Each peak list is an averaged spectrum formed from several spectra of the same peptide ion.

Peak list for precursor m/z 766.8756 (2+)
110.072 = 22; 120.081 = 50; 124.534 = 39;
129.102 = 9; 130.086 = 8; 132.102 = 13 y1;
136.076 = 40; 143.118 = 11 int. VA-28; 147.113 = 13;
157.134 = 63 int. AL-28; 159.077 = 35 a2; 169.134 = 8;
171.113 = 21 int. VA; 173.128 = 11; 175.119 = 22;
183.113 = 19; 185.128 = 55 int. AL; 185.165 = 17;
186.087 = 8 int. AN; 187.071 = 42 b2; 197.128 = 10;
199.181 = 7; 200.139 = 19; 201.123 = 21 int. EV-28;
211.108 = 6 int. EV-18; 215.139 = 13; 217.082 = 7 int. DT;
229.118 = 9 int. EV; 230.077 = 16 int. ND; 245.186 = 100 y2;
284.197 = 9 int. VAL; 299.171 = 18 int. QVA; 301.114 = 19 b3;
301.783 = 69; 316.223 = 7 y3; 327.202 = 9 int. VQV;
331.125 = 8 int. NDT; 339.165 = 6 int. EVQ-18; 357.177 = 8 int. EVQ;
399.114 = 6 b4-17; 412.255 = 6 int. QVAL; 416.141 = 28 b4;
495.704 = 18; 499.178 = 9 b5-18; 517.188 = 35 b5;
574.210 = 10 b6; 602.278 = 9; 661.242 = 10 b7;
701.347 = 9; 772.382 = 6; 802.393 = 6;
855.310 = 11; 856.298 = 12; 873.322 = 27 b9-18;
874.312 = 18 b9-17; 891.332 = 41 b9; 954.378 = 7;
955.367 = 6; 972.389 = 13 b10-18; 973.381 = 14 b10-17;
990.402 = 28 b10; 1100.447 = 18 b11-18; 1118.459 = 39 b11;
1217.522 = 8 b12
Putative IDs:
  DANDTGSTEVQVALL (confidence 99%)
PTMs: none
Elemental formula: C63H105N17O27
Calculated monoisotopic mass: 1531.7366 Da
Explained intensity: 64%
Backbone bonds with an ion: 12 of 14
Protein: Small ribosomal subunit protein uS15 (rpsO, P0ADZ4)
Protein positions: 18-32
Species: Escherichia coli
Residues whose order the peaks leave open: D1-A2, T8-E9

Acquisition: Sample from Escherichia coli. Fragmentation was done with HCD.